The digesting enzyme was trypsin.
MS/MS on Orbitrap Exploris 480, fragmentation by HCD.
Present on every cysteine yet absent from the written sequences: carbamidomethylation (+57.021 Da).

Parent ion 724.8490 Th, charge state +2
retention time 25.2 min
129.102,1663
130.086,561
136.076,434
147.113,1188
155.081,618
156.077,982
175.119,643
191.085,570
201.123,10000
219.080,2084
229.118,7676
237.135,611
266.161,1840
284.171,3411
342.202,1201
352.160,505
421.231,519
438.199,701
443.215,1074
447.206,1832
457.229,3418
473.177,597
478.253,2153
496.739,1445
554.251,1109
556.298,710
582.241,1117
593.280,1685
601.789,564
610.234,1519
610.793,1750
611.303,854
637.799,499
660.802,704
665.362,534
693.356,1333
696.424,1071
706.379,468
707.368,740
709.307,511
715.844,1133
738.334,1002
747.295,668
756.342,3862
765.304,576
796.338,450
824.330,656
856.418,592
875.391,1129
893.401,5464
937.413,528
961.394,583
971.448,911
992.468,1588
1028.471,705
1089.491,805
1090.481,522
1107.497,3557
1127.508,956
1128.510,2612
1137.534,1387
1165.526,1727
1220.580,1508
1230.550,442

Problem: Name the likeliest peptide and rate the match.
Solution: DIIDVHYN(deam)GHHK
Reliability: very strong

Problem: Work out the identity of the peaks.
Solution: 129.102 is y(1)-H2O; 130.086 is y(1)-NH3; 136.076 is imm(Y); 147.113 is y(1); 201.123 is a(2); 229.118 is b(2); 237.135 is internal VH; 266.161 is y(2)-H2O; 284.171 is y(2); 342.202 is b(3); 352.160 is internal DVH; 421.231 is y(3); 447.206 is y(7)^2+; 457.229 is b(4); 473.177 is internal HYN(deam)G; 478.253 is y(4); 496.739 is y(8)^2+; 554.251 is y(9)^2+; 556.298 is b(5); 593.280 is y(5); 601.789 is y(10)-H2O^2+; 610.793 is y(10)^2+; 665.362 is a(6); 693.356 is b(6); 715.844 is parent-H2O^2+; 756.342 is y(6); 856.418 is b(7); 893.401 is y(7); 971.448 is b(8); 992.468 is y(8); 1028.471 is b(9); 1089.491 is y(9)-H2O; 1107.497 is y(9); 1137.534 is a(10); 1165.526 is b(10); 1220.580 is y(10)